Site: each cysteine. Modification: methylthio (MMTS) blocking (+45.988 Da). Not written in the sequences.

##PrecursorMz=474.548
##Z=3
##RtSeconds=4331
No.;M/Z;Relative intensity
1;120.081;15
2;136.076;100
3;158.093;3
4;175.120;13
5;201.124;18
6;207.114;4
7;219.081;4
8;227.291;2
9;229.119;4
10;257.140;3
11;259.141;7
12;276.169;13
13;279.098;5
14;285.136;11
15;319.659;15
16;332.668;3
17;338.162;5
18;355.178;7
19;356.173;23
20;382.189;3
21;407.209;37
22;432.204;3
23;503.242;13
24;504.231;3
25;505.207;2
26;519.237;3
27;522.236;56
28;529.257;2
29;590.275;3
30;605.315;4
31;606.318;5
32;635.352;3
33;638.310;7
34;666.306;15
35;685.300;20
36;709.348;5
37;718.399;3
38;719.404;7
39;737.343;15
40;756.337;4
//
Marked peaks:
  120.081 immonium F
  136.076 immonium Y
  158.093 y1-NH3
  175.120 y1
  257.140 internal FH-CO
  259.141 y2-NH3
  276.169 y2
  279.098 internal YD
  285.136 internal FH
  338.162 b3-H2O
  356.173 b3
  407.209 y3
  432.204 internal FHF
  503.242 b4
  505.207 y4-NH3
  519.237 internal HFYA
  522.236 y4
  638.310 a5
  666.306 b5
  685.300 y5
  709.348 a6
  737.343 b6
  756.337 y6
ID: AFHFYAYDMTR
How sure: high
Other contenders: none close
Modified residues: none
Formula: C67H88N16O17S
Calculated mass: 1420.6234 Da
Backbone bonds with an ion: 8 of 10
Protein's organism: Arabidopsis thaliana
Observed mass: 1420.622 Da
Specificity: one end was not made by the enzyme

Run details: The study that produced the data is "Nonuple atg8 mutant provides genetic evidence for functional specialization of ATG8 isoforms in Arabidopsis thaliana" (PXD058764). Species of origin: Arabidopsis thaliana. Experimental condition: strain: Col-0; material: seedlings, 7-day-old; extract: streptavidin pull-down of biotinylated proteins, on-bead trypsin digest. Proteins were subjected to digestion with trypsin. Instrument used: Orbitrap Exploris 480. Fragmentation used: HCD.